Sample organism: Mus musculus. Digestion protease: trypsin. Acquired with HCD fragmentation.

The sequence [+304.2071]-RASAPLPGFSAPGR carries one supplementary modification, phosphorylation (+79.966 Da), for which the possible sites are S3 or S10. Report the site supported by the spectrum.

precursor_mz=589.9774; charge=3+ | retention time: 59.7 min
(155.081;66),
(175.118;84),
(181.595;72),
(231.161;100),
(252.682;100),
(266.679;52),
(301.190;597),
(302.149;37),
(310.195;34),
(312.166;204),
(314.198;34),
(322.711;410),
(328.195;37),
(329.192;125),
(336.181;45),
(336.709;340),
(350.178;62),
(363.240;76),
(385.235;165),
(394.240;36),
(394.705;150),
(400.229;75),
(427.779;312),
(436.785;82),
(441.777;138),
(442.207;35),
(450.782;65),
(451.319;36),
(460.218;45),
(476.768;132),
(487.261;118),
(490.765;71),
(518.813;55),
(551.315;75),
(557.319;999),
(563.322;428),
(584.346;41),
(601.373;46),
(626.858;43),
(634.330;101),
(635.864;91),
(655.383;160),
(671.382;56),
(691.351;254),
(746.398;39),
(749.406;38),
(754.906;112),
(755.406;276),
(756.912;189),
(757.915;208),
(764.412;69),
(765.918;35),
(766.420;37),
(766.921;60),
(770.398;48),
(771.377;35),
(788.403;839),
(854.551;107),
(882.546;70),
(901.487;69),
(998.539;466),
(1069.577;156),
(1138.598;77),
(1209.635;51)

Modification at S3 explains y7 at 691.351, y10 at 998.539 and y11 at 1069.577; modification at S10 does not. Modified at S3: [+304.2071]-RAS[+79.9663]APLPGFSAPGR.

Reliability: 99%
Peak annotations: 155.081 internal-PG, 175.118 y1, 231.161 b1++, 266.679 b2++, 301.190 b3-H3PO4++, 302.149 internal-PGF, 312.166 y3-NH3, 329.192 y3, 336.709 b4-H3PO4++, 350.178 b3++, 385.235 b5-H3PO4++, 394.705 y8++, 400.229 y4, 441.777 b6-H3PO4++, 460.218 internal-PGFSA, 487.261 y5, 490.765 b6++, 518.813 b8-H3PO4++, 557.319 p-H3PO4+++, 601.373 b3-H3PO4, 634.330 y6, 635.864 b10-H3PO4++, 671.382 b11-H3PO4++, 691.351 y7, 771.377 y8-NH3, 788.403 y8, 882.546 b6-H3PO4, 901.487 y9, 998.539 y10, 1069.577 y11, 1138.598 y12-H3PO4, 1209.635 y13-H3PO4